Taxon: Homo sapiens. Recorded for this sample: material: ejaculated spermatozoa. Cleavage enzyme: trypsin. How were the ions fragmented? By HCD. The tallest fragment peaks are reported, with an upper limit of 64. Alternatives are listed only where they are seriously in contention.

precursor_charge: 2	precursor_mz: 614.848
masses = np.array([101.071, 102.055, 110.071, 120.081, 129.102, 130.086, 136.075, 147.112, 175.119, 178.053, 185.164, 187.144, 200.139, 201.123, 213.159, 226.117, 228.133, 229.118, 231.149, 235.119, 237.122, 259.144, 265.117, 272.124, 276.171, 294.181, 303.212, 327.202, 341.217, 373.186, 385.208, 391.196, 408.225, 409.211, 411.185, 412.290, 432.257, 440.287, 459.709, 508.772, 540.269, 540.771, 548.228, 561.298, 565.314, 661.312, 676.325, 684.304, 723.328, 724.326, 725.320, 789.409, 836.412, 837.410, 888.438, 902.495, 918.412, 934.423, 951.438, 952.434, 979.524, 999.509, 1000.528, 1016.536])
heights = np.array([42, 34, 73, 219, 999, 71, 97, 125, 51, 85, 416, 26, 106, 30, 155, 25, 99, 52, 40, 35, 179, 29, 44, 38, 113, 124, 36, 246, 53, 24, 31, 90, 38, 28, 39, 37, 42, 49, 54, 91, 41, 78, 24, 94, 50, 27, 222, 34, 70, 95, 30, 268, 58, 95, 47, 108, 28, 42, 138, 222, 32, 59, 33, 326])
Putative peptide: VINLIDEERK
Confidence in the match: 99%
Elemental formula: C53H93N15O18 | Theoretical neutral mass: 1227.6823 Da | From protein: Thioredoxin domain-containing protein 3 (NME8, Q8N427) | Protein positions: 110-119 | Observed mass: 1227.681 Da
Labelled peaks: imm(E) = 102.055, y1-18 = 129.102, y1-17 = 130.086, y1 = 147.112, a2 = 185.164, b2 = 213.159, y2 = 303.212, b3 = 327.202, internal-INL = 341.217, a4 = 412.290, y3 = 432.257, b4 = 440.287, y8^2+ = 508.772, y4 = 561.298, y9^2+ = 565.314, y5 = 676.325, y6 = 789.409, y7 = 902.495, y8-17 = 999.509, y8 = 1016.536